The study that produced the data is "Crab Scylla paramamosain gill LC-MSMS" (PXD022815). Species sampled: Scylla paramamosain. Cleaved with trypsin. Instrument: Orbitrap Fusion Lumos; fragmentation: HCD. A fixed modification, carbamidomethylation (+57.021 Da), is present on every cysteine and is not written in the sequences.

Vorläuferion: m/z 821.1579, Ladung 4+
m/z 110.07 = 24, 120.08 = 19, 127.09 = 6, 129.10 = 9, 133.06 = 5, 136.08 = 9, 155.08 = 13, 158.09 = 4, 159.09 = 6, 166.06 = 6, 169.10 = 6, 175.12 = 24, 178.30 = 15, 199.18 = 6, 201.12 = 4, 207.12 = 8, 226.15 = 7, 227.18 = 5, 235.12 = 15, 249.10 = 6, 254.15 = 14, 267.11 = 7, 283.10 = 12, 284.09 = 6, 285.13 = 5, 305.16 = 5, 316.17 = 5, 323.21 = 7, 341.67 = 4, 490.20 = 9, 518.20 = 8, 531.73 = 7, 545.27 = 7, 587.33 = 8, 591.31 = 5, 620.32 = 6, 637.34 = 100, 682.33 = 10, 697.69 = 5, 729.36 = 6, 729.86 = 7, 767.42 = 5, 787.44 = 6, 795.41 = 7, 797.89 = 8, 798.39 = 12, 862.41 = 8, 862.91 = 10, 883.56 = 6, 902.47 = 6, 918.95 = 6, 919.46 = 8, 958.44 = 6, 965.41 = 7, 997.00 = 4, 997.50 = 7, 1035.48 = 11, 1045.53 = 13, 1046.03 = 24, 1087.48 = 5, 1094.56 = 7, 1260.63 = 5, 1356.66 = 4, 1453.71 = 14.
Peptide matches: {"QGDPHGKFDLPPGVLEHFETATRDPAFFR": "strong, 90%"}
Mods: none; Chemical formula: C150H217N41O43; Intensity explained: 68%; Bond coverage: 9 of 28; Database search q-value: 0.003
Peak labels:
y1	175.12
y5	637.34
y10++	591.31
y12++	729.36
y13++	797.89
y14++	862.41
y15++	918.95
y17++	997.00
y18++	1045.53
y2-NH3	305.16
y5-NH3	620.32
b3-H2O	283.10
b3-NH3	284.09
b5-NH3	518.20
b9-NH3	965.41
a2	158.09
internal PG-CO	127.09
internal PG	155.08
internal PA	169.10
internal PH-CO	207.12
internal PH	235.12
internal EH-H2O	249.10
internal PGV	254.15
internal EH	267.11
internal HF	285.13
internal PAF	316.17
internal PHGKFD	682.33
imm. H	110.07
imm. F	120.08
y12++ iso1	729.86
y13++ iso1	798.39
y14++ iso1	862.91
y15++ iso1	919.46
y17++ iso1	997.50
y18++ iso1	1046.03